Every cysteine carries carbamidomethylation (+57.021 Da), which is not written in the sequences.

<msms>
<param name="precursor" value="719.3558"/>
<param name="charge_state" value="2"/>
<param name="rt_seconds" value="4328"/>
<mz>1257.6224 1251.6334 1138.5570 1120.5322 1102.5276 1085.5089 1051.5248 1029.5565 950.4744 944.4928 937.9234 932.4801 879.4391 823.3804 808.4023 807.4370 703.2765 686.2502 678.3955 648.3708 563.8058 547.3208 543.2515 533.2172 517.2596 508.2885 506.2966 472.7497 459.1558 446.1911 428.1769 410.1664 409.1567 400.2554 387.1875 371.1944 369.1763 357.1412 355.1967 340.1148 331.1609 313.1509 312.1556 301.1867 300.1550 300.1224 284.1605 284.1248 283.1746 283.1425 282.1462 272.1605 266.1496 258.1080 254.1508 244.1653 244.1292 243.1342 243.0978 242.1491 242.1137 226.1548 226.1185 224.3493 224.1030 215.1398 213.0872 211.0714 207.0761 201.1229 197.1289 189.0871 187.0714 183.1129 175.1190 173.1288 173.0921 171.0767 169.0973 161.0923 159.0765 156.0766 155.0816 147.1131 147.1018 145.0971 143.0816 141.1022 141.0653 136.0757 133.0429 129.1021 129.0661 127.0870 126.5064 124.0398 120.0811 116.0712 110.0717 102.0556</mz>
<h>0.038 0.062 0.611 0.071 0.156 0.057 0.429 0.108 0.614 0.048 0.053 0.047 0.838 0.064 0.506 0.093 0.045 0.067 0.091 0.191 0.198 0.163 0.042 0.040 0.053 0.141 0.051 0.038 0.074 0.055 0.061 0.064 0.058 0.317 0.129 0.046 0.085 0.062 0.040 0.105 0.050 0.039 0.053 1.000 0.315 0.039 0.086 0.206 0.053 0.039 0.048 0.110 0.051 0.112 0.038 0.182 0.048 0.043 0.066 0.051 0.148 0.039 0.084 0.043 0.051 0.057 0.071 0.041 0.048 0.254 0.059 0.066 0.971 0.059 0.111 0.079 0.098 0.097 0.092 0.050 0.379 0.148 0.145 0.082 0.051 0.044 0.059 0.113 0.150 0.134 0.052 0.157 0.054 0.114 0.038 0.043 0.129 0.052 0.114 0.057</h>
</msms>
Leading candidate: GEISTAACTFVGPK (99%)
Modified residues: only the fixed ones; Formula: C62H100N16O21S; Calculated mass: 1436.6970 Da; Mass error: +0.1 ppm; Intensity explained: 69%; Bond coverage: 12 of 13; Neutral mass: 1436.697 Da; Residues the ladder does not order: G1-E2
Fragment matches: 102.0556 [imm. E], 120.0811 [imm. F], 127.0870 [internal GP-CO], 129.1021 [y1-H2O], 133.0429 [imm. C(cam)], 143.0816 [internal AA], 145.0971 [internal TA-CO], 147.1131 [y1], 155.0816 [internal GP], 159.0765 [a2], 161.0923 [internal ST-CO], 171.0767 [internal ST-H2O], 173.0921 [internal TA], 173.1288 [internal IS-CO], 183.1129 [internal IS-H2O], 187.0714 [b2], 189.0871 [internal ST], 201.1229 [internal IS], 215.1398 [internal EI-CO], 226.1185 [internal TAA-H2O], 226.1548 [y2-H2O], 243.1342 [internal EI], 244.1292 [internal TAA], 244.1653 [y2], 254.1508 [internal VGP], 272.1605 [a3], 282.1462 [b3-H2O], 283.1746 [y3-H2O], 284.1605 [y3-NH3], 300.1550 [b3], 301.1867 [y3], 331.1609 [internal STAA], 369.1763 [b4-H2O], 387.1875 [b4], 400.2554 [y4], 409.1567 [internal CTF], 517.2596 [y10-H2O++], 547.3208 [y5], 648.3708 [y6], 808.4023 [y7], 879.4391 [y8], 950.4744 [y9], 1051.5248 [y10], 1138.5570 [y11], 1251.6334 [y12]

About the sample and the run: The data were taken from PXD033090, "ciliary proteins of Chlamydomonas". Sample: Chlamydomonas reinhardtii. The sample: strain: 21gr (CC-1690, mt+); genotype: wild type; material: cilia. Proteins were proteolysed with trypsin. Fragmentation by HCD; spectra measured on Q Exactive HF.